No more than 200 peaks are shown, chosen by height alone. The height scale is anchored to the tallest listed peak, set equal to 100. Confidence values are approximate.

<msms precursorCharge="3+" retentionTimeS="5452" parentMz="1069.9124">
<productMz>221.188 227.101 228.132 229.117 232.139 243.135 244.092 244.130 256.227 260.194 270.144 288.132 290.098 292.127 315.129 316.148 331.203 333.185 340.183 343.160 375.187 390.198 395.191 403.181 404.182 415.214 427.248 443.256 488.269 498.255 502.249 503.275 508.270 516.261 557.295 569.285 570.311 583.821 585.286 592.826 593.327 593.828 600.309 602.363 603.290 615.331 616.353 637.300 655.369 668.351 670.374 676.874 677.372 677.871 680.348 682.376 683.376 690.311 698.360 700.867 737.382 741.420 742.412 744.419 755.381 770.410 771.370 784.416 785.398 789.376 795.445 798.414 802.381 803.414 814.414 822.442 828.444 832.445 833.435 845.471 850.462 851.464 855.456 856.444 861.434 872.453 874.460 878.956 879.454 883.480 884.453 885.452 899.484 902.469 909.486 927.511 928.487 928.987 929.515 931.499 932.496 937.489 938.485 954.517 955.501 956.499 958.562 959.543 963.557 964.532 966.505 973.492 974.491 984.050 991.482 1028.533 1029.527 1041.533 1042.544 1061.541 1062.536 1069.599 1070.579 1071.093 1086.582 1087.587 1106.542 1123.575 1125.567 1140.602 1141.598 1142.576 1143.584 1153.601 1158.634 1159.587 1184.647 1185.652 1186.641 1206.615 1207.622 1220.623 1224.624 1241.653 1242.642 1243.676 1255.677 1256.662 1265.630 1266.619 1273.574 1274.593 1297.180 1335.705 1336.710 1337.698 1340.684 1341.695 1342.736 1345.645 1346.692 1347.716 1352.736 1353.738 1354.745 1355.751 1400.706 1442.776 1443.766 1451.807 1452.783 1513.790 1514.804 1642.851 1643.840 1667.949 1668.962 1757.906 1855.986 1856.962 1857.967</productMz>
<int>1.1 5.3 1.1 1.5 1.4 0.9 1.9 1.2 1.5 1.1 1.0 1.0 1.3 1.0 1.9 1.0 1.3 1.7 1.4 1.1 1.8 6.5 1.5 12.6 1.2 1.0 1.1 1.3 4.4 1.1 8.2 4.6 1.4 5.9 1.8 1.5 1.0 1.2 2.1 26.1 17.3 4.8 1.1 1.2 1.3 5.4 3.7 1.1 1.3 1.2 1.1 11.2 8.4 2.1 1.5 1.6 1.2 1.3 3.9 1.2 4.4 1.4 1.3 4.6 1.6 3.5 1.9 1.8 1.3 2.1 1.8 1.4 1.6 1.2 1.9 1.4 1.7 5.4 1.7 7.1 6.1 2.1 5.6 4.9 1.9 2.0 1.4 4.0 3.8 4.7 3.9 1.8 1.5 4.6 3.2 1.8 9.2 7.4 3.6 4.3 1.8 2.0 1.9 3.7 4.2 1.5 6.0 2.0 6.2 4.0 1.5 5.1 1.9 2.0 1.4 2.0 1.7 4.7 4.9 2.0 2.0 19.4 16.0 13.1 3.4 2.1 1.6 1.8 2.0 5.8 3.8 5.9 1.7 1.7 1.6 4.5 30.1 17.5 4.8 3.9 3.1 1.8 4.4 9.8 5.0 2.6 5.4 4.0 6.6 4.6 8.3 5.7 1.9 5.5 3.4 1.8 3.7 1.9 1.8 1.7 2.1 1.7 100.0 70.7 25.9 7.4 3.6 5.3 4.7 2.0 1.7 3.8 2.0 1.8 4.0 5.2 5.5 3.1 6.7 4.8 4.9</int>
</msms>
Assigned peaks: 390.20 y3 | 503.28 y4 | 616.35 y5 | 744.42 y6 | 845.47 y7 | 958.56 y8 | 1184.65 y10 | 592.83 y10++ | 1255.68 y11 | 1352.74 y12 | 676.87 y12++ | 1451.81 y13 | 883.48 y16++ | 1297.18 y23++ | 403.18 b4 | 516.26 b5 | 615.33 b6 | 902.47 b8 | 973.49 b9 | 1086.58 b10 | 1442.78 b13 | 1513.79 b14 | 1642.85 b15 | 878.96 b16++ | 1855.99 b17 | 928.49 b17++ | 1125.57 b21++ | 243.14 y4-H2O++ | 828.44 y7-NH3 | 583.82 y10-H2O++ | 1335.71 y12-NH3 | 668.35 y12-NH3++ | 874.46 y16-H2O++ | 931.50 y17-NH3++ | 270.14 b3-H2O | 498.26 b5-H2O | 698.36 b7-H2O | 884.45 b8-H2O | 955.50 b9-H2O | 375.19 a4 | 488.27 a5 | 227.10 internal-PE | 228.13 internal-IN | 229.12 internal-DI | 244.09 internal-EN | 244.13 internal-DK | 288.13 internal-TW | 290.10 internal-SSD | 315.13 internal-AEN | 316.15 internal-SDI | 340.18 internal-PEL | 343.16 internal-ENV | 395.19 internal-PAPE | 415.21 internal-SDIV | 682.38 internal-PELTQI | 404.18 b4 iso1 | 593.33 y10++ iso1 | 593.83 y10++ iso2 | 677.37 y12++ iso1 | 677.87 y12++ iso2 | 683.38 internal-PELTQI iso1 | 879.45 b16++ iso1 | 885.45 b8-H2O iso1 | 928.99 b17++ iso1 | 956.50 b9-H2O iso1 | 974.49 b9 iso1 | 1087.59 b10 iso1 | 1185.65 y10 iso1 | 1336.71 y12-NH3 iso1 | 1353.74 y12 iso1 | 1354.75 y12 iso2 | 1355.75 y12 iso3 | 1514.80 b14 iso1
What it could be:
  ISSDIVTWALDKLAENVPAPELTQIINEK (0.99)
Modified residues: none
Elemental formula: C144H235N35O47
Monoisotopic mass: 3206.7075 Da
Precursor mass error: +2.5 ppm
Explained intensity: 60%
Bonds covered: 19 of 28
From protein: Protein disulfide-isomerase A6 homolog (100113567, A0A7M7LJ81)
Residues: 256-284

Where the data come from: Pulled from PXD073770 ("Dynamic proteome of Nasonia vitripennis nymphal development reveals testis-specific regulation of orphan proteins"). The sample is from Nasonia vitripennis. Protease used: trypsin. Mass spectrometer used: Q Exactive HF.